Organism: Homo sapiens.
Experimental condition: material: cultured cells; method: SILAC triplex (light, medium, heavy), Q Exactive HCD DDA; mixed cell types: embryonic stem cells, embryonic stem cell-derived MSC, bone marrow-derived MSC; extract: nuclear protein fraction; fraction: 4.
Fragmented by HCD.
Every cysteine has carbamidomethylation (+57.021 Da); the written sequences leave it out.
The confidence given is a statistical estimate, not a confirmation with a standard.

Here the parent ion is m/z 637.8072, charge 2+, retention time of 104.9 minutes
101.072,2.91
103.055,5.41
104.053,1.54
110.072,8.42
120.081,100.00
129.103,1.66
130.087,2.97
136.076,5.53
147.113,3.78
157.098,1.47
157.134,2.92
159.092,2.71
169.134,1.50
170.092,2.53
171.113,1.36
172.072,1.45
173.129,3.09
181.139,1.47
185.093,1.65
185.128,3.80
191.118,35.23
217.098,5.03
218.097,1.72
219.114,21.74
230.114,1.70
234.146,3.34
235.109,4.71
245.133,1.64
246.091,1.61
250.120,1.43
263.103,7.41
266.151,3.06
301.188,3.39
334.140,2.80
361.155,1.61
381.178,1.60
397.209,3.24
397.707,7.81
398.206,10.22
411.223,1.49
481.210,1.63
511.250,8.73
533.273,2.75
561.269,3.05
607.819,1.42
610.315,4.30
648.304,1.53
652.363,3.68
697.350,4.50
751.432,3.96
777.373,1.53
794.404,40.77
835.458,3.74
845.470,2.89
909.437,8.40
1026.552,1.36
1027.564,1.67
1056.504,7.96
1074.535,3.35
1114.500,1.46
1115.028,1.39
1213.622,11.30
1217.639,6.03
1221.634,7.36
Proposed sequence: FAFDPSVNYSK
Confidence: 99%
Alternative assignments: none
Mods: none
Elemental formula: C60H83N13O18
Monoisotopic mass: 1273.5979 Da
Cleavages seen: 9 of 10
Organism: Homo sapiens
Observed mass: 1273.600 Da
Residues whose order the peaks leave open: F1-A2
Fragment ions: F immonium = 120.08; y1-H2O = 129.10; y1-NH3 = 130.09; Y immonium = 136.08; y1 = 147.11; int PS-CO = 157.10; int PS = 185.09; a2 = 191.12; b2 = 219.11; y2 = 234.15; int FD-CO = 235.11; int FD = 263.10; int AFD = 334.14; y3 = 397.21; y7^2 = 397.71; int PSVN = 398.21; b4 = 481.21; y4 = 511.25; int PSVNY = 561.27; y5 = 610.32; int PSVNYS = 648.30; y6 = 697.35; y7-NH3 = 777.37; y7 = 794.40; y8 = 909.44; y9 = 1056.50